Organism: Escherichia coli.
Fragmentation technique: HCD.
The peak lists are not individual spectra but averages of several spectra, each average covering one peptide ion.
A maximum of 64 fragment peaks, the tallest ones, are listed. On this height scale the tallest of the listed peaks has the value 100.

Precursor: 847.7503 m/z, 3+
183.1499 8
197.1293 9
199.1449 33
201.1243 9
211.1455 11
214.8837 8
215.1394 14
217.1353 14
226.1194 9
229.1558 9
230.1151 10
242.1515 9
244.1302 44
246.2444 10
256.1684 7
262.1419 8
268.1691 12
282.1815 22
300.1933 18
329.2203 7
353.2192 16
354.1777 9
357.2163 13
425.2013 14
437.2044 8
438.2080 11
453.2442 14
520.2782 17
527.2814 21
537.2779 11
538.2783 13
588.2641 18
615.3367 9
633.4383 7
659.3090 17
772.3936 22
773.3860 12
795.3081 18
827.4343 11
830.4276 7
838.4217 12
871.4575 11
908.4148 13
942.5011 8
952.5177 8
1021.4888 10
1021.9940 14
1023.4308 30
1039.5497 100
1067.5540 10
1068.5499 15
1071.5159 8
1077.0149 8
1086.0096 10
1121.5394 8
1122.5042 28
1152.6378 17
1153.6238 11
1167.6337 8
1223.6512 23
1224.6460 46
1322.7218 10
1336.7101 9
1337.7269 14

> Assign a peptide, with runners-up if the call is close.
VVTAPTNGAC[Glutathione]GIIPAVLAYYDK
Conf.: 99%

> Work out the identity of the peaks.
183.1499 is int. IP-CO | 199.1449 is b2 | 201.1243 is int. VT | 211.1455 is int. IP | 244.1302 is y2-H2O | 262.1419 is y2 | 268.1691 is int. PAV | 282.1815 is b3-H2O | 300.1933 is b3 | 353.2192 is b4-H2O | 425.2013 is y3 | 520.2782 is y9^2 | 588.2641 is y4 | 659.3090 is y5 | 772.3936 is y6 | 773.3860 is y6 iso1 | 871.4575 is y7 | 942.5011 is y8 | 1039.5497 is y9 | 1077.0149 is y18-H2O^2 | 1086.0096 is y18^2 | 1121.5394 is y19^2 | 1152.6378 is y10 | 1153.6238 is y10 iso1 | 1322.7218 is y12

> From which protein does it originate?
L-serine dehydratase 2 (sdaB, P30744), residues 281 to 302; it is shared, with other genes numbering 1.

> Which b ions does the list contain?
b2 and b3.

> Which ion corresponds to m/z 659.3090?
The peak at m/z 659.3090 is assigned to y5, which represents the last 5 residues (AYYDK), charge 1+.